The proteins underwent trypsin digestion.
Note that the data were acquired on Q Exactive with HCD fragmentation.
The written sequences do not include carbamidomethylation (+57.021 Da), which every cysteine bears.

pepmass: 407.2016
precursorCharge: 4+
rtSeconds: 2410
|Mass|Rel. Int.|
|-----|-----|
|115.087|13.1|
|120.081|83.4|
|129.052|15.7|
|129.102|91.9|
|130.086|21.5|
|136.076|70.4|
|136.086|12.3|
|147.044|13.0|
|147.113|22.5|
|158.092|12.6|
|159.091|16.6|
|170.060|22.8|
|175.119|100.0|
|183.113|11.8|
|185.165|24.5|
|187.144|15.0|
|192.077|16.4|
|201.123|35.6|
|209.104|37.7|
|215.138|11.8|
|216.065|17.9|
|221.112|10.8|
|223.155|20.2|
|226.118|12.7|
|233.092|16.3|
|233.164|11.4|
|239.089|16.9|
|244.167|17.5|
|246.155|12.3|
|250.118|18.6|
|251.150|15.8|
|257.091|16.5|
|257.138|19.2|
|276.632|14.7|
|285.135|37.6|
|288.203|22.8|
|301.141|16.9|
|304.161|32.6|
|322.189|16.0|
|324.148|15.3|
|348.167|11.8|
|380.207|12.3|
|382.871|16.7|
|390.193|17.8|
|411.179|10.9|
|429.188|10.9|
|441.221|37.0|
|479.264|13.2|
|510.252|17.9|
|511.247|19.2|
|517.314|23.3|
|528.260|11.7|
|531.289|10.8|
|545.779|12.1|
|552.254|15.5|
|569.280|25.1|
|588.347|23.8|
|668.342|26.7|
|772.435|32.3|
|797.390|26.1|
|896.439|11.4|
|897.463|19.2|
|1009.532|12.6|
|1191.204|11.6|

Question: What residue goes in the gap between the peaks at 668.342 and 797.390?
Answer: The difference is 129.048, which corresponds to glutamate (E), residue mass 129.043.

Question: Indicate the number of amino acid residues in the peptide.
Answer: Residue count: 13.

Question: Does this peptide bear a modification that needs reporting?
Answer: No, none.

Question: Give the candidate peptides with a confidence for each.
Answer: NYMAHLVEVQHER
Confidence in the match: 99%
Other candidates: none

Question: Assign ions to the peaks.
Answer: 136.076: Imm-Y, 158.092: y1-NH3, 175.119: y1, 221.112: y3++, 250.118: a2, 276.632: y4-NH3++, 304.161: y2, 322.189: int AHL, 382.871: y9+++, 390.193: y6-H2O++, 441.221: y3, 479.264: int HLVE, 552.254: y4-NH3, 569.280: y4, 668.342: y5, 797.390: y6, 1009.532: y8

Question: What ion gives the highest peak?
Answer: The peak at m/z 175.119 comes from y1, that is, the last residue (R), charge 1+.